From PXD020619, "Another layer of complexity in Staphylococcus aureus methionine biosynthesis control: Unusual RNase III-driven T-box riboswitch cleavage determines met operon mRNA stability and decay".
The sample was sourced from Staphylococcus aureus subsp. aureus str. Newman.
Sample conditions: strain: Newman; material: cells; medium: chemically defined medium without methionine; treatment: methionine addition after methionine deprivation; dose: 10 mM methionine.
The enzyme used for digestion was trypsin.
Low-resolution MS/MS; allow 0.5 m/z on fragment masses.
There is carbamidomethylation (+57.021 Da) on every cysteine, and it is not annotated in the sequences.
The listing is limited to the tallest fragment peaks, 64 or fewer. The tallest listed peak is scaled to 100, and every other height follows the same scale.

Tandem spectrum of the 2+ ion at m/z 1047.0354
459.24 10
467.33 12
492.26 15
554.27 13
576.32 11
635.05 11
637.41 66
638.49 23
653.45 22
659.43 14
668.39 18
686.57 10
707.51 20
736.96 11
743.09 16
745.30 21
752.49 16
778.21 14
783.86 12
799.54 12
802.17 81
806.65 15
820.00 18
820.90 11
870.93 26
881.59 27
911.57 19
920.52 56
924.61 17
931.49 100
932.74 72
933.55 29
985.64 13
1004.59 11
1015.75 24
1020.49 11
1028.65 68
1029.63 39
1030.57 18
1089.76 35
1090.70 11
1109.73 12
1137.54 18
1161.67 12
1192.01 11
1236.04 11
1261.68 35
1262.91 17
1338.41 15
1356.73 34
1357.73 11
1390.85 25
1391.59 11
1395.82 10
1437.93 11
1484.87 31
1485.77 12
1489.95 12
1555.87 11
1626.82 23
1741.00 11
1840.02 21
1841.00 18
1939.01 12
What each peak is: 802.17 (y15^2+), 920.52 (b17^2+), 1089.76 (y10), 1261.68 (y12), 1356.73 (b12), 1484.87 (b13), 1390.85 (y13), 1626.82 (b15), 1840.02 (b17), 1841.00 (b17 13C), 743.09 (b13^2+), 1489.95 (y14), 467.33 (y4), 1485.77 (b13 13C), 1939.01 (b18), 1090.70 (y10 13C), 1741.00 (b16), 1357.73 (b12 13C), 1555.87 (b14), 1004.59 (b9)
Peptide call: VEFDIVEGDR(+10.01)GEQAANVVK(+8.01)
Chance of being right: 99%
Modified residues: a heavy SILAC label on R10 and a heavy SILAC label on K19
Calculated mass: 2092.0556 Da
Error: +0.3 ppm
From protein: Cold shock protein CspA (cspC, A0A0H3K7M2)
Neutral mass: 2092.056 Da